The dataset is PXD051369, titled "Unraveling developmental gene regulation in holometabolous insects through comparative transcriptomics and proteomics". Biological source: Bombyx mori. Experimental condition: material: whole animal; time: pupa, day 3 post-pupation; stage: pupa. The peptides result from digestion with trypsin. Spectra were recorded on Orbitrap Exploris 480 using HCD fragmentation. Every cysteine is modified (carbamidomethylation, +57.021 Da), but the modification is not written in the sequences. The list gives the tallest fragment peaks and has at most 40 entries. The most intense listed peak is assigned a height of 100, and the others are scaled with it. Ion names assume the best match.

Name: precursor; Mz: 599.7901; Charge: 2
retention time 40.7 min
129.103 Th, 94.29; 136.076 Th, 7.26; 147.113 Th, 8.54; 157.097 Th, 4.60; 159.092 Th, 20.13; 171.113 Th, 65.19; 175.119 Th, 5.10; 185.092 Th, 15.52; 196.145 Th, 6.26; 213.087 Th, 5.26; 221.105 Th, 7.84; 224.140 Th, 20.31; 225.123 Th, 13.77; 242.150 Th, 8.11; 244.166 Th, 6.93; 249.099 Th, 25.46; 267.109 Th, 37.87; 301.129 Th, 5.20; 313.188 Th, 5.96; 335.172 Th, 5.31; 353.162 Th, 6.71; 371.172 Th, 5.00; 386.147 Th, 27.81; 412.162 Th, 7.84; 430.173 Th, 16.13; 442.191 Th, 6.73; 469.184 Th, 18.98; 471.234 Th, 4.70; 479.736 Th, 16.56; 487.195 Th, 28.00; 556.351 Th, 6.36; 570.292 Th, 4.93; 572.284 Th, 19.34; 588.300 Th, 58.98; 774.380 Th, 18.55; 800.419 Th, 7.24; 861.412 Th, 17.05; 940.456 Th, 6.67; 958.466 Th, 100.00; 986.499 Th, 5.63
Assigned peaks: y1 +K = 147.113, y2 +P = 244.166, y5 +PSK = 556.351, y7 +DE = 800.419, y8 +W = 986.499, b2 +DP = 213.087, y1-H2O = 129.103, a2 = 185.092, a3 = 371.172, W immonium = 159.092
Possible sequences:
1. DPWDEPSKPK | fairly high, 90%
Theoretical neutral mass: 1197.5666 Da
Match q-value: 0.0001
Observed mass: 1197.566 Da